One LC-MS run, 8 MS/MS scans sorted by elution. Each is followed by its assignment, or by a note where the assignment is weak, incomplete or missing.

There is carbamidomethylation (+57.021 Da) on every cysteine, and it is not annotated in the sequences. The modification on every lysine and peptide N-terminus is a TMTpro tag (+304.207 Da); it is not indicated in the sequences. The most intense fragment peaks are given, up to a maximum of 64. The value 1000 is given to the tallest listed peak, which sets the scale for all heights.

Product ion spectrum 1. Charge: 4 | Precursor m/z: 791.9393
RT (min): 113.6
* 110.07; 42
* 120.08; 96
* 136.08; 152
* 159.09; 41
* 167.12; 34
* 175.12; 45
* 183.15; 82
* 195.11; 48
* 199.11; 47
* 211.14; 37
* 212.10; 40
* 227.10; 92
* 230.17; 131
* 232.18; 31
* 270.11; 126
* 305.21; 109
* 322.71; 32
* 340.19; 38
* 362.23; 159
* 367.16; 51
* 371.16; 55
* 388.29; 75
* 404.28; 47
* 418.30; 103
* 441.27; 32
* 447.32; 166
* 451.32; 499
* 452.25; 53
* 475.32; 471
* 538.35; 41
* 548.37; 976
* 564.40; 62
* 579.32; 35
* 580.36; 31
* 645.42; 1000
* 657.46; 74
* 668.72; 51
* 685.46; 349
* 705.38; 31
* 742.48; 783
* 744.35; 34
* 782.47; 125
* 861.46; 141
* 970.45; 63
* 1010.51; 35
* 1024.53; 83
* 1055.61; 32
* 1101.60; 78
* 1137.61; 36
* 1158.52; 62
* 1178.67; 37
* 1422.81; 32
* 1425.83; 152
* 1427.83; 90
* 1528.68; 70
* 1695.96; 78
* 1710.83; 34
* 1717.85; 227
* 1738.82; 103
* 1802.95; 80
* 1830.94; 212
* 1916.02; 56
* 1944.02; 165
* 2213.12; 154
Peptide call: GIPLPTGDTSPEPELLPGDPLPPPK plus a sodium ion in place of a proton (+21.982 Da), site not determined
Conf.: 90%
Source protein: Eukaryotic translation initiation factor 3 subunit G (Eif3g, Q9Z1D1)
Peak assignments: 451.32 is y(1), 548.37 is y(2), 645.42 is y(3), 742.48 is y(4), 362.23 is b(1), 475.32 is b(2), 685.46 is b(4), 1055.61 is b(8), 1717.85 is b(14), 1830.94 is b(15), 1944.02 is b(16), 2213.12 is b(19), 447.32 is a(2), 657.46 is a(4), 1802.95 is a(15), 1916.02 is a(16), 167.12 is int. PP-CO, 183.15 is int. IP-CO, 195.11 is int. PP, 199.11 is int. PT, 211.14 is int. IP, 227.10 is int. PE, 270.11 is int. PGD, 340.19 is int. PEL, 367.16 is int. PGDP, 371.16 is int. PTGD, 305.21 is cleaved tag

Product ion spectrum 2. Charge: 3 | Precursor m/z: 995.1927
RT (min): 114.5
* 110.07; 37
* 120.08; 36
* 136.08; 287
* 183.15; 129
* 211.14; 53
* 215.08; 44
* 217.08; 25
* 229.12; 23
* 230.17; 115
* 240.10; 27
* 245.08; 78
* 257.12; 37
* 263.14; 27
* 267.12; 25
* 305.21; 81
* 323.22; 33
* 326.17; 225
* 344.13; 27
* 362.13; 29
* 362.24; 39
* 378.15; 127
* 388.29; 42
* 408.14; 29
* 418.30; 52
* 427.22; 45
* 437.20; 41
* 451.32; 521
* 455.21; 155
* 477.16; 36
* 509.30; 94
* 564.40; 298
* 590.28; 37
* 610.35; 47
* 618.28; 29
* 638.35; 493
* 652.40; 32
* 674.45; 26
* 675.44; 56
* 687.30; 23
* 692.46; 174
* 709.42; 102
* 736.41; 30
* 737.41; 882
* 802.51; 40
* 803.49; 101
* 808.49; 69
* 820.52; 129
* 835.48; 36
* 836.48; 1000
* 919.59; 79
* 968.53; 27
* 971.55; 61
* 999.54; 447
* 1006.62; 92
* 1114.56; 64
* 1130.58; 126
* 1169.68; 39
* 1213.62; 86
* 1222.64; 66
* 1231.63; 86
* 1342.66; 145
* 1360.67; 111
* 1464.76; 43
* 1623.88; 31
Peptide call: IYASQTDQMVFNAYQAGVGALK
Conf.: 80%
Runners-up: none of these, probability 20%
Peak assignments: 451.32 is y(1), 564.40 is y(2), 692.46 is y(4), 919.59 is y(7), 418.30 is b(1), 652.40 is b(3), 968.53 is b(6), 1342.66 is b(9), 674.45 is y(4)-H2O, 675.44 is y(4)-NH3, 1114.56 is y(18)-NH3++, 257.12 is int. QAG, 120.08 is imm F, 136.08 is imm Y, 305.21 is cleaved tag

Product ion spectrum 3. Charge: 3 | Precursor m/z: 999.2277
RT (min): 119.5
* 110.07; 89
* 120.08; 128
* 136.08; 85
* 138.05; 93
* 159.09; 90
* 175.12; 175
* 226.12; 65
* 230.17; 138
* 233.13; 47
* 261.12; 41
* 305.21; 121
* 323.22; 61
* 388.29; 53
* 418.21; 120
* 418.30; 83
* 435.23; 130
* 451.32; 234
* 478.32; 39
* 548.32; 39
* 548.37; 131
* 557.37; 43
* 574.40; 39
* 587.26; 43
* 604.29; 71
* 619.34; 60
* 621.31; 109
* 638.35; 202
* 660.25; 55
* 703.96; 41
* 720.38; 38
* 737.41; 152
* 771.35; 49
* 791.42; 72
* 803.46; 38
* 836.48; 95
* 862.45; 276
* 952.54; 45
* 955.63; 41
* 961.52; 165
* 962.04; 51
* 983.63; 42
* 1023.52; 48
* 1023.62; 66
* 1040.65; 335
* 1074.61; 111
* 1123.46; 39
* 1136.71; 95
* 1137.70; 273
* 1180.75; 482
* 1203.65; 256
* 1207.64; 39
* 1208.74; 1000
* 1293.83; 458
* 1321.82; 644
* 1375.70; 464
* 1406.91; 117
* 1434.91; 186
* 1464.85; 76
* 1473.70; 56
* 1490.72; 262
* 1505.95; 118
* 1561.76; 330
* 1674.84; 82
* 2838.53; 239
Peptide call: LRPGLAAGPALIAN[Deamidated]GDELVAAVWPYR
Conf.: 99%
Elemental formula: C132[13C]7H220N34[15N]2O37 | Calculated monoisotopic mass: 2994.6616 Da | Explained intensity: 75%
Peak assignments: 175.12 is y(1), 435.23 is y(3), 621.31 is y(4), 720.38 is y(5), 791.42 is y(6), 862.45 is y(7), 961.52 is y(8), 1074.61 is y(9), 1203.65 is y(10), 1375.70 is y(12), 1490.72 is y(13), 1561.76 is y(14), 1674.84 is y(15), 418.30 is b(1), 574.40 is b(2), 983.63 is b(7), 1040.65 is b(8), 1137.70 is b(9), 1208.74 is b(10), 1321.82 is b(11), 1434.91 is b(12), 1505.95 is b(13), 418.21 is y(3)-NH3, 604.29 is y(4)-NH3, 1473.70 is y(13)-NH3, 557.37 is b(2)-NH3, 1023.62 is b(8)-NH3, 952.54 is b(17)-H2O++, 955.63 is a(7), 1180.75 is a(10), 1293.83 is a(11), 1406.91 is a(12), 226.12 is int. AGP, 233.13 is int. PY-CO, 261.12 is int. PY, 136.08 is imm Y, 159.09 is imm W, 305.21 is cleaved tag

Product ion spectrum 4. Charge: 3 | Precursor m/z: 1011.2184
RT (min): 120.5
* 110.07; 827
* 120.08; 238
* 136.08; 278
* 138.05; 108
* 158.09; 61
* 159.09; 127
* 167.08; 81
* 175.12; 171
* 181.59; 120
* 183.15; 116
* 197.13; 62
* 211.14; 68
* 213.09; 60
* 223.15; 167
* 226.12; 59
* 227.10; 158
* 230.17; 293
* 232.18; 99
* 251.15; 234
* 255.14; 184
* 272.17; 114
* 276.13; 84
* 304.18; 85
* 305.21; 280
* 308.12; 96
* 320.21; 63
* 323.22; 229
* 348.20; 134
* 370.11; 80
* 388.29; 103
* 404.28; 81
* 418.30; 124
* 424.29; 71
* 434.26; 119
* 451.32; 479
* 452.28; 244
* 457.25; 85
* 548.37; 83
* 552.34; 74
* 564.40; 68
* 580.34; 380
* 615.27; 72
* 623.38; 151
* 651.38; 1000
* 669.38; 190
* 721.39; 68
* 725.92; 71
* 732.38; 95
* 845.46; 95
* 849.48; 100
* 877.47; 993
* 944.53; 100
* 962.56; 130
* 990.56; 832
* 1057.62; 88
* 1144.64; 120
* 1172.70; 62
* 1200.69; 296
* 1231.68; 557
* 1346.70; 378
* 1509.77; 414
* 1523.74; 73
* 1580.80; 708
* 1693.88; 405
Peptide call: FQAPEIPLHLAYDSSLVIFQGQPR via the M+1 peak
Conf.: 99%
Elemental formula: C135[13C]7H217N33[15N]2O38 | Calculated monoisotopic mass: 3029.6299 Da | Explained intensity: 80% | Source protein: Endoglin (Eng, Q63961)
Peak assignments: 175.12 is y(1), 272.17 is y(2), 457.25 is y(4), 732.38 is y(6), 845.46 is y(7), 944.53 is y(8), 1057.62 is y(9), 1144.64 is y(10), 1231.68 is y(11), 1346.70 is y(12), 1509.77 is y(13), 1580.80 is y(14), 1693.88 is y(15), 452.28 is b(1), 580.34 is b(2), 651.38 is b(3), 877.47 is b(5), 990.56 is b(6), 1200.69 is b(8), 669.38 is b(9)++, 725.92 is b(10)++, 158.09 is y(1)-NH3, 255.14 is y(2)-NH3, 424.29 is a(1), 552.34 is a(2), 623.38 is a(3), 849.48 is a(5), 962.56 is a(6), 1172.70 is a(8), 183.15 is int. IP-CO, 211.14 is int. IP, 223.15 is int. LH-CO, 226.12 is int. QP, 227.10 is int. PE, 251.15 is int. LH, 276.13 is int. FQ, 348.20 is int. PLH, 110.07 is imm H, 120.08 is imm F, 136.08 is imm Y, 305.21 is cleaved tag

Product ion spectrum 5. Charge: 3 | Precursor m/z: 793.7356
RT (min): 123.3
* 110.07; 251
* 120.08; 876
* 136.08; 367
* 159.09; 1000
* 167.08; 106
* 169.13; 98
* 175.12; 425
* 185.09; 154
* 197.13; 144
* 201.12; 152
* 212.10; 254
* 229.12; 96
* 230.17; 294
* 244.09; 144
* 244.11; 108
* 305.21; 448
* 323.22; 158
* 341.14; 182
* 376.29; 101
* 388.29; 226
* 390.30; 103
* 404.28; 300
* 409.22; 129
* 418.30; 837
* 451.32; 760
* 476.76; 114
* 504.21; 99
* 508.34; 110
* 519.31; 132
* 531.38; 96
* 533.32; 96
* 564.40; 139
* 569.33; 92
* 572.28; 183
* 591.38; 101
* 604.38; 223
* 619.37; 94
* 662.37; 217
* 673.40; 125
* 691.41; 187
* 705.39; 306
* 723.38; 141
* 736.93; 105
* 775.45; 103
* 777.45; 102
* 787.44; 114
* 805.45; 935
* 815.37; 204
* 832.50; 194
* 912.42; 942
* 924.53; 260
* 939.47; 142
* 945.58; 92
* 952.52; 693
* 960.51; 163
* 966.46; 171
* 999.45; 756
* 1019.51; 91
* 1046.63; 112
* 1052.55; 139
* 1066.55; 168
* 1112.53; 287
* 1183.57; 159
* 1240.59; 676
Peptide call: LWSNFWGALSPNEYYAR via the M+1 peak
Conf.: 99%
Elemental formula: C107[13C]7H157N25[15N]2O29 | Calculated monoisotopic mass: 2377.1816 Da | Explained intensity: 67% | Source protein: Multifunctional procollagen lysine hydroxylase and glycosyltransferase LH3 (Plod3, Q9R0E1)
Peak assignments: 175.12 is y(1), 409.22 is y(3), 572.28 is y(4), 815.37 is y(6), 912.42 is y(7), 999.45 is y(8), 1112.53 is y(9), 1183.57 is y(10), 1240.59 is y(11), 418.30 is b(1), 604.38 is b(2), 691.41 is b(3), 805.45 is b(4), 952.52 is b(5), 673.40 is b(3)-H2O, 787.44 is b(4)-H2O, 390.30 is a(1), 777.45 is a(4), 924.53 is a(5), 167.08 is int. SP-H2O, 185.09 is int. SP, 201.12 is int. LS, 212.10 is int. PN, 244.09 is int. NE, 244.11 is int. WG, 341.14 is int. PNE, 504.21 is int. PNEY, 120.08 is imm F, 136.08 is imm Y, 159.09 is imm W, 305.21 is cleaved tag

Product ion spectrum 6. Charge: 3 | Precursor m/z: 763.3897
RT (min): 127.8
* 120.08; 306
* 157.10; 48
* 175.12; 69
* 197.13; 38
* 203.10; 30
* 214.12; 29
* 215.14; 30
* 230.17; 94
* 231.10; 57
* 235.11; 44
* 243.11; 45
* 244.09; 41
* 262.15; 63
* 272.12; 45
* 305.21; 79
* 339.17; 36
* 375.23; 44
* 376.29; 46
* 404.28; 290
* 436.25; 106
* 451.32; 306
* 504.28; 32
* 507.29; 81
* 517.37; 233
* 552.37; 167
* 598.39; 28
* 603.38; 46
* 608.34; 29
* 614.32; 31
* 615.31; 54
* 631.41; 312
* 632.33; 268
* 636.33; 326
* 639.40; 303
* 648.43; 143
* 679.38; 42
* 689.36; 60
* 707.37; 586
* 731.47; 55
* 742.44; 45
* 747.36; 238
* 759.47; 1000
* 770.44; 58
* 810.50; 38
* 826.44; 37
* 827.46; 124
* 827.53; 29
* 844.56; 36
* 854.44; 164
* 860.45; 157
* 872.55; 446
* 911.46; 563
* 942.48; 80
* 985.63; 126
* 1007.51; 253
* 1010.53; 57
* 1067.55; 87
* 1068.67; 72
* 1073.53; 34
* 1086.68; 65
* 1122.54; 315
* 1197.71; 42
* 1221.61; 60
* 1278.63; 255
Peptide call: MAEAFGVGVDFIDQELSR
Conf.: 99%
Elemental formula: C95[13C]7H159N23[15N]2O32S | Calculated monoisotopic mass: 2287.1479 Da | Explained intensity: 49% | Source protein: 26S proteasome non-ATPase regulatory subunit 6 (Psmd6, Q99JI4) | Specificity: one end was not made by the enzyme
Peak assignments: 175.12 is y(1), 262.15 is y(2), 375.23 is y(3), 504.28 is y(4), 632.33 is y(5), 747.36 is y(6), 860.45 is y(7), 1007.51 is y(8), 1122.54 is y(9), 1221.61 is y(10), 1278.63 is y(11), 436.25 is b(1), 507.29 is b(2), 636.33 is b(3), 707.37 is b(4), 854.44 is b(5), 911.46 is b(6), 1010.53 is b(7), 1067.55 is b(8), 614.32 is y(5)-H2O, 615.31 is y(5)-NH3, 608.34 is a(3), 679.38 is a(4), 826.44 is a(5), 157.10 is int. GV, 214.12 is int. GVG, 244.09 is int. DQ, 272.12 is int. AEA, 120.08 is imm F, 305.21 is cleaved tag

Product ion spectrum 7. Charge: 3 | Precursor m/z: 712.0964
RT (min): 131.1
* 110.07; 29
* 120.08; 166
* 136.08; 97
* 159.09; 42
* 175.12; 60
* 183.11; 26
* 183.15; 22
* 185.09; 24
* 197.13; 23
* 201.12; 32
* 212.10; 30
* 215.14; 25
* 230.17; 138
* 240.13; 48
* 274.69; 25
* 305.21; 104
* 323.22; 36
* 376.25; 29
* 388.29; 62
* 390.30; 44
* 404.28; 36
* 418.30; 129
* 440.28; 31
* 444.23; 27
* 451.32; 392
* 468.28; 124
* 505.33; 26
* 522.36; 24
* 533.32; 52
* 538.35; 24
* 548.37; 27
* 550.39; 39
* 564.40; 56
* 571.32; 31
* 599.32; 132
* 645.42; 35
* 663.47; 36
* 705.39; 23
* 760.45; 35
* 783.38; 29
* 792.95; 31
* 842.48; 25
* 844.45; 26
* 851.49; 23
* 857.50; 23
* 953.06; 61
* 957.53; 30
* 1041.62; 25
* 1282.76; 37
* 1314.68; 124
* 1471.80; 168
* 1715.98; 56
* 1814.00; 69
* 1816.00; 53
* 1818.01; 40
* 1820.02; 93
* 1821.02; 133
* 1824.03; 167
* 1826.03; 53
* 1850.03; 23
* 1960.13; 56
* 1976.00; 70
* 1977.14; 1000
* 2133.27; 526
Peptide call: LSSFIGAIAIGDLVK with a sodium ion in place of a proton (+21.982 Da) (unlocalised)
Conf.: 90%
Source protein: T-complex protein 1 subunit beta (Cct2, P80314)
Peak assignments: 451.32 is y(1), 550.39 is y(2), 663.47 is y(3), 857.50 is y(5), 1041.62 is y(7), 1282.76 is y(10), 418.30 is b(1), 505.33 is b(2), 1471.80 is b(12), 390.30 is a(1), 120.08 is imm F, 305.21 is cleaved tag

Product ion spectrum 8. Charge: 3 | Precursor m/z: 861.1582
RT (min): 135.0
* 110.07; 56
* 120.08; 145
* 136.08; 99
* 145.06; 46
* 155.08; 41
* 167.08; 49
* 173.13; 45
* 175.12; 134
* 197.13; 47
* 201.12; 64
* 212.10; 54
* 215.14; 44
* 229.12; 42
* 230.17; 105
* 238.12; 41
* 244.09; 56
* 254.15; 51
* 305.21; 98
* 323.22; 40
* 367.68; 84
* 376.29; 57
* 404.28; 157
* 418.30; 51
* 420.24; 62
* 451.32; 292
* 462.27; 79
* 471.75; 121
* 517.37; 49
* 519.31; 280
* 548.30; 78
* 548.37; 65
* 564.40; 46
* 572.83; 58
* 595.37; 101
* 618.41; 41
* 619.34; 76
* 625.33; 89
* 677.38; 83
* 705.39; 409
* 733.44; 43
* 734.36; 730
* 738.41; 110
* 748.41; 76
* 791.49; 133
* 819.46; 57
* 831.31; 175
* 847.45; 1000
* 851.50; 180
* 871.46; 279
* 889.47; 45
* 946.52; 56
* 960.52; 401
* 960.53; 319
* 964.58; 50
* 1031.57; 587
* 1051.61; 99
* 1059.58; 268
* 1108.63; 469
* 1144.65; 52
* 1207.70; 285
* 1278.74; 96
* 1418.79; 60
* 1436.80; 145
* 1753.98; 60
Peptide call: DQADLLALGTAVGSILLYSTVR via the M+1 peak
Conf.: 99%
Elemental formula: C109[13C]7H195N27[15N]2O36 | Calculated monoisotopic mass: 2579.4495 Da | Explained intensity: 55% | Source protein: WD repeat-containing protein 43 (Wdr43, Q6ZQL4)
Peak assignments: 175.12 is y(1), 462.27 is y(4), 625.33 is y(5), 738.41 is y(6), 851.50 is y(7), 964.58 is y(8), 1051.61 is y(9), 1108.63 is y(10), 1207.70 is y(11), 1278.74 is y(12), 1436.80 is y(14), 420.24 is b(1), 548.30 is b(2), 619.34 is b(3), 734.36 is b(4), 847.45 is b(5), 960.53 is b(6), 1031.57 is b(7), 1144.65 is b(8), 1418.79 is y(14)-H2O, 145.06 is int. GS, 173.13 is int. SI-CO, 201.12 is int. SI, 229.12 is int. DL, 136.08 is imm Y, 305.21 is cleaved tag

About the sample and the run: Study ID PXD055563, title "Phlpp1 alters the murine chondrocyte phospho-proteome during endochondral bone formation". Sample source (organism): Mus musculus. Conditions of this sample: material: chondrocytes; extract: total protein (unenriched); fraction: 02. Cleaved with trypsin. Analysis was carried out on Orbitrap Fusion Lumos.